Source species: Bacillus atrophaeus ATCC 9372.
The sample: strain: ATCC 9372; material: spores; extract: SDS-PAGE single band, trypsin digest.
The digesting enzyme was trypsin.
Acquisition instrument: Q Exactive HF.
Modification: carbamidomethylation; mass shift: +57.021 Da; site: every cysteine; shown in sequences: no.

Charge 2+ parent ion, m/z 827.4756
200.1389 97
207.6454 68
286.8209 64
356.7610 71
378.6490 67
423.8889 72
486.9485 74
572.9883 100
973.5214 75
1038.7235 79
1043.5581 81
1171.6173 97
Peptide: AKVIAGAANNQLKEAR
Assignment confidence: low, 60%
Also possible: none
Assigned peaks:
- 1171.6173: y11
- 200.1389: b2
- 1043.5581: y9